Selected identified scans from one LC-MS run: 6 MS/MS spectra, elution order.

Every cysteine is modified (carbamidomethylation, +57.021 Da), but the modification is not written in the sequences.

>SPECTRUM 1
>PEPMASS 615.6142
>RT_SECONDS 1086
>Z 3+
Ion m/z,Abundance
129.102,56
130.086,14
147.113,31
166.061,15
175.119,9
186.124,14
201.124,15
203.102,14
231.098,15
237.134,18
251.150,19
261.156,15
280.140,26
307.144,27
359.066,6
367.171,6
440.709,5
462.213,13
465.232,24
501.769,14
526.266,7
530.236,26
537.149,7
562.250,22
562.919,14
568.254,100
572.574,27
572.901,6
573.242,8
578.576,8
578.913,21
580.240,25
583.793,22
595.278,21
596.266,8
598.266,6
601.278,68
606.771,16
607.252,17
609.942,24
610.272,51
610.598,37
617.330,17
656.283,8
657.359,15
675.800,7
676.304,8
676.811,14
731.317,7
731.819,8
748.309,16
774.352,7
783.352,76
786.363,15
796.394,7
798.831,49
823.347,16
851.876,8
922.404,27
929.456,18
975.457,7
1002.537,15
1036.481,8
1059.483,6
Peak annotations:
- 147.113: y1
- 261.156: y2
- 823.347: y6
- 922.404: y7
- 1059.483: y8
- 530.236: y8^2
- 675.800: y11^2
- 783.352: y13^2
- 851.876: y14^2
- 568.254: y14^3
- 280.140: b2
- 367.171: b3
- 786.363: b7
- 462.213: b8^2
- 656.283: b11^2
- 129.102: y1-H2O
- 130.086: y1-NH3
- 731.317: y12-NH3^2
- 774.352: y13-H2O^2
- 609.942: parent-NH3^3
- 610.272: parent-NH3^3 13C
- 676.304: y11^2 13C
- 731.819: y12-NH3^2 13C
Ranked matches:
1. (+43.01)-VHSQGPHHVCELCNK (0.99)
Source protein: Myc-associated zinc finger protein (MAZ, P56270) | Measured neutral mass: 1843.821 Da | Stretches of unproven order: G5-H7, C10-E11, L12-C13

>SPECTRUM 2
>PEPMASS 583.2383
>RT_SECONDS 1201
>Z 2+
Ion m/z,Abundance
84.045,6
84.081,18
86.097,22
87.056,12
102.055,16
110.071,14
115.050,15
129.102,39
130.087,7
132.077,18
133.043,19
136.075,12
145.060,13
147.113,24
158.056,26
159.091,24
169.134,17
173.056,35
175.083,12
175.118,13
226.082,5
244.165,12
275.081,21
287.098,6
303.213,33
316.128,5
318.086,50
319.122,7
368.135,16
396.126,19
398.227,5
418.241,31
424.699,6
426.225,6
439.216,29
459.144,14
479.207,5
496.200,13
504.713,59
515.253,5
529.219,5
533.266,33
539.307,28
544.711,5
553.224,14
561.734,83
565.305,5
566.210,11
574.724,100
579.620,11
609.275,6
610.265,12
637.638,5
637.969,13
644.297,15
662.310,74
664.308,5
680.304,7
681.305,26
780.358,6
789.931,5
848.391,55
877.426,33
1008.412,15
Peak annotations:
- 147.113: y1
- 303.213: y2
- 418.241: y3
- 533.266: y4
- 662.310: y5
- 848.391: y6
- 424.699: y6^2
- 1008.412: y7
- 504.713: y7^2
- 158.056: b1
- 318.086: b2
- 129.102: y1-H2O
- 130.087: y1-NH3
- 515.253: y4-H2O
- 644.297: y5-H2O
- 496.200: y7-NH3^2
- 574.724: parent-NH3^2
- 316.128: internal-WE
- 84.045: immonium E-H2O
- 84.081: immonium K-NH3
- 87.056: immonium N
- 102.055: immonium E
- 133.043: immonium C(cam)
- 159.091: immonium W
Ranked matches:
1. (+43.01)-NCWEDDRK (0.99)
Source protein: Zinc finger E-box-binding homeobox 1 (ZEB1, P37275) | Measured neutral mass: 1164.462 Da | Stretches of unproven order: none

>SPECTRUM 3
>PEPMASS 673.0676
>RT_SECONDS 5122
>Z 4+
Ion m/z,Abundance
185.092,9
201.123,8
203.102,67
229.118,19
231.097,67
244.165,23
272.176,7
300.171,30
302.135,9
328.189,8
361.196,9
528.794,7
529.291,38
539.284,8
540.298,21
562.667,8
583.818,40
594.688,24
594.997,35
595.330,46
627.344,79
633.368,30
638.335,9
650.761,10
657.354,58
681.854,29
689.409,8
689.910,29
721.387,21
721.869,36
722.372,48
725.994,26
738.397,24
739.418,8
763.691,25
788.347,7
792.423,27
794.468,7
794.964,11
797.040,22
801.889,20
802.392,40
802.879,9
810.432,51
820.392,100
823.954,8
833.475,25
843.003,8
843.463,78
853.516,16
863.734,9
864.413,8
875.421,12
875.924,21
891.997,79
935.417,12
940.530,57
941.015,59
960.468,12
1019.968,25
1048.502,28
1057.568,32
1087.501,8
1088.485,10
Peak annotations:
- 540.298: y9^2
- 583.818: y10^2
- 657.354: y11^2
- 721.869: y12^2
- 801.889: y13^2
- 875.421: y14^2
- 1019.968: y16^2
- 1088.485: y17^2
- 725.994: y17^3
- 763.691: y18^3
- 820.392: y20^3
- 231.097: b2
- 302.135: b3
- 1087.501: b9
- 203.102: a2
- 722.372: y12^2 13C
- 875.924: y14^2 13C
Ranked matches:
1. TEAVLHCEFCEFSSGYIQSIRR (0.99)
Source protein: Zinc finger protein 462 (ZNF462, Q96JM2) | Measured neutral mass: 2688.241 Da | Stretches of unproven order: T1-E2, C7-E8, S14-R22

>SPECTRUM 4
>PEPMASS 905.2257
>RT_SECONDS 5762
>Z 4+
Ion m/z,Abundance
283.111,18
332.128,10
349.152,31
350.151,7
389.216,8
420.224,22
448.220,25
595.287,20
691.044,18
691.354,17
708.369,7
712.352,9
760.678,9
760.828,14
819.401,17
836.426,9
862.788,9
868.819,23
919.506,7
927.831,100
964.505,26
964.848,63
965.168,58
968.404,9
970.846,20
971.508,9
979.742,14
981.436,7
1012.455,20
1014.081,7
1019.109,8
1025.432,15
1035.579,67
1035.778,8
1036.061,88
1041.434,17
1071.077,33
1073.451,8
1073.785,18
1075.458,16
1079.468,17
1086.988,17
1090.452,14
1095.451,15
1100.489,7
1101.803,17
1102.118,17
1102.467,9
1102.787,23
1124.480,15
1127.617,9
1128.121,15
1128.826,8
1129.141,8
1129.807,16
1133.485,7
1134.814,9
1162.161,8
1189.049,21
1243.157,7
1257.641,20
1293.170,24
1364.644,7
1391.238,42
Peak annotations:
- 1035.579: y18^2
- 1071.077: y19^2
- 1127.617: y20^2
- 1391.238: y25^2
- 927.831: y25^3
- 349.152: b3
- 448.220: b4
- 595.287: b5
- 708.369: b6
- 836.426: b7
- 1293.170: b23^2
- 332.128: b3-NH3
- 691.354: b6-NH3
- 819.401: b7-NH3
- 420.224: a4
- 389.216: internal-FLQ
- 1128.121: y20^2 13C
Ranked matches:
1. YANVFLQPVTDDIAPGYHSIVQRPMDLSTIKK isolated at M+1 (0.90)
Source protein: Bromodomain-containing protein 8 (BRD8, Q9H0E9) | Measured neutral mass: 3616.874 Da (M+1 peak) | Stretches of unproven order: Y1-N3, P8-D12, P15-R23, P24-K32

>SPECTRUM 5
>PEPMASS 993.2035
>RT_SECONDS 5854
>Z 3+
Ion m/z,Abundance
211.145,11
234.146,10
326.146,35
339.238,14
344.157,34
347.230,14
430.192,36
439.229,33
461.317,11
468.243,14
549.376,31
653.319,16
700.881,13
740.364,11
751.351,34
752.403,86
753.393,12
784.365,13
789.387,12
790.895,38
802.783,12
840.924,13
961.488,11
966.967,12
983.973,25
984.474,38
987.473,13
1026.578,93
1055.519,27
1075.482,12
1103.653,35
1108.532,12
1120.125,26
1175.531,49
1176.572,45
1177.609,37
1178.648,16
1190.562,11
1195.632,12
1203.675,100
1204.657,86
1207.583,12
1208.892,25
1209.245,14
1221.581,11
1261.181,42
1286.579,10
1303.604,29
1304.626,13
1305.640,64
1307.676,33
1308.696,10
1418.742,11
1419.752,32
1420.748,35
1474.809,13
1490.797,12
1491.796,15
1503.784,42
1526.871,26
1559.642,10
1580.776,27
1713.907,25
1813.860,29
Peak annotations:
- 1195.632: y11
- 1503.784: y14
- 752.403: y14^2
- 1713.907: y16
- 1026.578: y19^2
- 1203.675: y22^2
- 344.157: b3
- 740.364: b7
- 1474.809: b13
- 1261.181: b23^2
- 1308.696: y24-H2O^2
- 326.146: b3-H2O
- 439.229: b4-H2O
- 339.238: internal-PIK
- 430.192: internal-NSLD
- 549.376: internal-PIKPL
Ranked matches:
1. (+43.01)-VNSLDPAWPIKPLPPNVNTSSIHVNPK (0.90)
Source protein: Pre-mRNA cleavage complex 2 protein Pcf11 (PCF11, O94913) | Measured neutral mass: 2976.589 Da | Stretches of unproven order: V1-S3, L4-D5, P6-A7, P9-K11, P12-L13, P14-N16, V17-H23, V24-K27

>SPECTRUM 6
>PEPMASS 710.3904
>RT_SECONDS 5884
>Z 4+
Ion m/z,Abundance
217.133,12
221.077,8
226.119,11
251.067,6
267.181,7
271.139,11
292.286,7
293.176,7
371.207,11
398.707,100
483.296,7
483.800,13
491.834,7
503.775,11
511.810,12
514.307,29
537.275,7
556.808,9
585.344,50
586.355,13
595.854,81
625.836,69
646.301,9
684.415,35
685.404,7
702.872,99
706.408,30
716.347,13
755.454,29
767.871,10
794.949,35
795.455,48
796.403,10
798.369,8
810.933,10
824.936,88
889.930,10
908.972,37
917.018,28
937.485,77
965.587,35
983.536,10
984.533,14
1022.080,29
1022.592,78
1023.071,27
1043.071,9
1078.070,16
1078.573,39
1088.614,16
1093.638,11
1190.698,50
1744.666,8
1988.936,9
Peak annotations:
- 514.307: y5
- 585.344: y6
- 293.176: y6^2
- 684.415: y7
- 755.454: y8
- 965.587: y10
- 483.296: y10^2
- 511.810: y11^2
- 1093.638: y12
- 1190.698: y13
- 595.854: y13^2
- 794.949: y17^2
- 917.018: y19^2
- 1022.080: y21^2
- 796.403: b6
- 398.707: b6^2
- 503.775: b8^2
- 625.836: b10^2
- 702.872: b12^2
- 824.936: b14^2
- 908.972: b16^2
- 937.485: b17^2
- 1078.070: b20^2
- 226.119: internal-PAG
- 795.455: y17^2 13C
- 1078.573: b20^2 13C
Ranked matches:
1. (+43.01)-RRPEVDPLPFPGPFPAGPLAVAGGPRK (0.90)
Source protein: Steroid hormone receptor ERR1 (ESRRA, P11474) | Measured neutral mass: 2837.532 Da | Stretches of unproven order: R1-D6, P7-L8, P9-F10, P11-G12, P13-F14, P18-L19, G23-K27

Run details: The sample analysed here came from Homo sapiens. Experimental condition: strain: U2OS; treatment: hydroxyurea; time: 2 h; extract: His10-SUMO-2 conjugate purification (denaturing). Digestion of the proteins employed trypsin. Fragmented using HCD.